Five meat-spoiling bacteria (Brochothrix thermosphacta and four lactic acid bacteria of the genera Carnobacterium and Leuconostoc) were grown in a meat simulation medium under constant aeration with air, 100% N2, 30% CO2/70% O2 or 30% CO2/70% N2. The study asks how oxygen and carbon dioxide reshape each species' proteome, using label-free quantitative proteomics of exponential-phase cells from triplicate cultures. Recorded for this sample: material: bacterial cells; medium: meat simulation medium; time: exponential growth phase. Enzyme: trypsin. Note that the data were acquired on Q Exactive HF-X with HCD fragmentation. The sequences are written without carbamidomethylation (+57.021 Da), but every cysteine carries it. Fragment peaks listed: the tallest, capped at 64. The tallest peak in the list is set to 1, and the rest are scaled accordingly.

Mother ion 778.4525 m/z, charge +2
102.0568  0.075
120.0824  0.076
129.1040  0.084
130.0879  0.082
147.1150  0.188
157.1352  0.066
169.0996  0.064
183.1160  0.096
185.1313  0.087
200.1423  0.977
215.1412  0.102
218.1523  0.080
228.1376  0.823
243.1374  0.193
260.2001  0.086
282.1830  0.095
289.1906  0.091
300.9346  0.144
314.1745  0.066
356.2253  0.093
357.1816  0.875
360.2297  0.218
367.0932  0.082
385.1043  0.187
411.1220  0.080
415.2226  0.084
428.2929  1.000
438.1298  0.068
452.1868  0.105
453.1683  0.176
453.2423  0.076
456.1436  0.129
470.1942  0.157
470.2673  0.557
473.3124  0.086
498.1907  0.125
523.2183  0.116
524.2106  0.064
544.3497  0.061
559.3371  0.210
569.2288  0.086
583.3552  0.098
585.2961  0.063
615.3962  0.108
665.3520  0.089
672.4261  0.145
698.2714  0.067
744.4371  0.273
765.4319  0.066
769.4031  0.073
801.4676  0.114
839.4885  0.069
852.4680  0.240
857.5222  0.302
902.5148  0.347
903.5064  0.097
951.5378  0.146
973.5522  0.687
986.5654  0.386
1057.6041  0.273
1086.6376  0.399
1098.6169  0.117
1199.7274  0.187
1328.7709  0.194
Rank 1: NIELIATEIMPAIK (99%)
Modified residues: none
Identified fragments:
102.0568,E immonium
129.1040,y1-18
130.0879,y1-17
147.1150,y1
157.1352,internal IA-28
169.0996,internal PA
185.1313,internal IA
200.1423,a2
215.1412,internal IE-28
228.1376,b2
243.1374,internal IE
260.2001,y2
282.1830,internal PAI
356.2253,internal IEL
357.1816,b3
415.2226,internal IATE
428.2929,y4
453.2423,b4-17
470.2673,b4
559.3371,y5
583.3552,b5
672.4261,y6
801.4676,y7
902.5148,y8
973.5522,y9
1086.6376,y10
1199.7274,y11
1328.7709,y12